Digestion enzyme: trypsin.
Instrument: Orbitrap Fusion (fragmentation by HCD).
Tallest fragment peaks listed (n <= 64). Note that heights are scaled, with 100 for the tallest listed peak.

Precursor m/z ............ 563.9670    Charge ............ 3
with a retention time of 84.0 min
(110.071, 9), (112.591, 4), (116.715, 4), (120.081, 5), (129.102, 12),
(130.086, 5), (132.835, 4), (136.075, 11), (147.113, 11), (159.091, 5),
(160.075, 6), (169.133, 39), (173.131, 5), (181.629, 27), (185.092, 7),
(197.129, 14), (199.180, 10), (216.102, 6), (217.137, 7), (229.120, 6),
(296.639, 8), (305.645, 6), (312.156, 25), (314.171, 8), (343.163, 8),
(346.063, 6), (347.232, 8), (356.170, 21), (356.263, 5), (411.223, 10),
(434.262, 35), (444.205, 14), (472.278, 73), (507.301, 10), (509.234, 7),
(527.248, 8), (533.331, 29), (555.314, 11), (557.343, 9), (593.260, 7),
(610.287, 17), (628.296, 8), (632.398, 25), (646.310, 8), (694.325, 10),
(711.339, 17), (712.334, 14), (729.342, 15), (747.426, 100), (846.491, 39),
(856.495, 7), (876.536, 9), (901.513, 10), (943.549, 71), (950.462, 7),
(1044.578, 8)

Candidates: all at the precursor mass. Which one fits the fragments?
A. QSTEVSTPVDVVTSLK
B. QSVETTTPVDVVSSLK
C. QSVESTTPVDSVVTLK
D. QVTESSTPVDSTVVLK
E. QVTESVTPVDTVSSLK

Answer: B (QSVETTTPVDVVSSLK). b and y ions matched: 3 for A, 13 for B, 3 for C, 1 for D and 4 for E.

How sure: near certain
Peak assignments:
- 147.11: y1 +K
- 347.23: y3 +SL
- 434.26: y4 +S
- 533.33: y5 +V
- 632.40: y6 +V
- 747.43: y7 +D
- 846.49: y8 +V
- 943.55: y9 +P
- 472.28: y9++
- 1044.58: y10 +T
- 216.10: b2 +QS
- 444.21: b4 +VE
- 646.31: b6 +TT
- 129.10: y1-H2O
- 130.09: y1-NH3
- 527.25: b5-H2O
- 628.30: b6-H2O
- 729.34: b7-H2O
- 169.13: internal-PV-CO
- 197.13: internal-PV
- 229.12: internal-VE
- 312.16: internal-PVD
- 314.17: internal-VDV
- 411.22: internal-PVDV